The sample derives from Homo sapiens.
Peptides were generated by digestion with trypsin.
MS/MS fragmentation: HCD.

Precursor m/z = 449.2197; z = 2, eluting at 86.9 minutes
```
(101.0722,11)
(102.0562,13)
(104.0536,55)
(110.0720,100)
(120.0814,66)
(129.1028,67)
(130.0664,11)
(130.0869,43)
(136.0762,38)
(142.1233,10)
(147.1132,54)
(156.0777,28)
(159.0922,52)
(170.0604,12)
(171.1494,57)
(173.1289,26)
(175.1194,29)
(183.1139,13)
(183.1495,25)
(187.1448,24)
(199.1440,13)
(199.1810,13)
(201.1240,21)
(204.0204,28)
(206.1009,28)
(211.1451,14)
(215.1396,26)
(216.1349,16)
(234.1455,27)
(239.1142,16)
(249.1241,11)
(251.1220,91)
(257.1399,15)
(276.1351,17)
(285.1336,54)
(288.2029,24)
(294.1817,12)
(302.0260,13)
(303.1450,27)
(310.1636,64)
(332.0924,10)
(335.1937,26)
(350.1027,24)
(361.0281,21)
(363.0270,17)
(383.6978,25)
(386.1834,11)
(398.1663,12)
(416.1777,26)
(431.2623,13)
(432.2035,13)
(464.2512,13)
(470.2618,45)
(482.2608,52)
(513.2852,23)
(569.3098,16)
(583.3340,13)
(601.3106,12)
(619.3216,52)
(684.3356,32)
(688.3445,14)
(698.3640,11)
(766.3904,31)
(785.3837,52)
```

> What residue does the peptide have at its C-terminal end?
Lysine, i.e. K.

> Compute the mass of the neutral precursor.
Taking the proton mass 1.00728 off the m/z and then multiplying by 2 gives 896.425 Da.

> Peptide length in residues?
7 residues.

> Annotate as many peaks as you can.
147.1132 -> y1 +K, 234.1455 -> y2 +S, 335.1937 -> y3 +T, 482.2608 -> y4 +F, 619.3216 -> y5 +H, 310.1636 -> y5(2+), 766.3904 -> y6 +F, 383.6978 -> y6(2+), 416.1777 -> b3 +MFH, 129.1028 -> y1-18, 130.0869 -> y1-17, 216.1349 -> y2-18, 464.2512 -> y4-18, 601.3106 -> y5-18, 398.1663 -> b3-18, 251.1220 -> a2, 249.1241 -> internal FT, 257.1399 -> internal FH-28, 285.1336 -> internal FH, 386.1834 -> internal HFT, 432.2035 -> internal FHF, 104.0536 -> Imm-M, 110.0720 -> Imm-H, 120.0814 -> Imm-F

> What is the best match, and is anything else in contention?
MFHFTSK (99%)

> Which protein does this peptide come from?
Cytochrome c oxidase subunit 3 (MT-CO3, P00414), residues 224 to 230.

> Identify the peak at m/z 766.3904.
The peak at m/z 766.3904 is y6: the last 6 residues (FHFTSK), charge 1+.

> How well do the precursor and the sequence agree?
The error is +3.8 ppm, given a calculated m/z of 449.2180.

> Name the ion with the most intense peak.
At m/z 110.0720: Imm-H, corresponding to the immonium ion of histidine.